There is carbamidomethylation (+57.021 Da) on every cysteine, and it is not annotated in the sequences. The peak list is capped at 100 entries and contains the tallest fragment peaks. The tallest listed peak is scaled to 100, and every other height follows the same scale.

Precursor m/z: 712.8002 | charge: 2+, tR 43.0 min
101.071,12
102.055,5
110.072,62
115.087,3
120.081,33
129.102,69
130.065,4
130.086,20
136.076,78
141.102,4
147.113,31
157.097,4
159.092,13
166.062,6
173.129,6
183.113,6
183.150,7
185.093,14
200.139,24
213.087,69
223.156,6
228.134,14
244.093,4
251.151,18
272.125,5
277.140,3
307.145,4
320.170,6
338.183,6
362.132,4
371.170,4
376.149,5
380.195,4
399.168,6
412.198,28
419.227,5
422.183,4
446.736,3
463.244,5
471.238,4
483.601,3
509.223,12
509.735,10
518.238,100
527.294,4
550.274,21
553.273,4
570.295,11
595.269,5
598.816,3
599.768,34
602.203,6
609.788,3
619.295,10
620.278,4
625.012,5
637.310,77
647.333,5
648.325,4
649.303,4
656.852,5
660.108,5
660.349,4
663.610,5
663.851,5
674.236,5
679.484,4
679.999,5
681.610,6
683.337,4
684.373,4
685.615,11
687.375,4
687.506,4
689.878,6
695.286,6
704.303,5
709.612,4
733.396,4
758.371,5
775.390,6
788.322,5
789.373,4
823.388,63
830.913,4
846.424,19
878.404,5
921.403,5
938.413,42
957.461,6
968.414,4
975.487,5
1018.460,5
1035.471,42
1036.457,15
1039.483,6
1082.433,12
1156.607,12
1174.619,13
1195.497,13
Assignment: (pyro)-QDYPDWSSRCK
ID confidence: near certain
Mods: cyclisation to pyroglutamate on the N-terminus; Matched intensity: 57%; Source protein: Histone-lysine N-methyltransferase 2D (KMT2D, O14686); Taxon: Homo sapiens; Residues whose order the peaks leave open: Q1-D2
What each peak is: 101.071: imm(Q); 129.102: y1-H2O; 130.086: y1-NH3; 136.076: imm(Y); 147.113: y1; 159.092: imm(W); 185.093: PD-CO internal; 213.087: PD internal; 307.145: y2; 362.132: a3; 376.149: DYP internal; 399.168: PDW internal; 412.198: y6++; 463.244: y3; 518.238: y8++; 550.274: y4; 599.768: y9++; 602.203: b5; 619.295: y5-H2O; 620.278: y5-NH3; 637.310: y5; 823.388: y6; 938.413: y7; 1035.471: y8

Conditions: The origin of the sample is Homo sapiens. Experimental condition: strain: U2OS; treatment: untreated; time: 0 h; extract: His10-SUMO-2 conjugate purification (denaturing). Digested with trypsin. For these spectra the fragmentation method was HCD.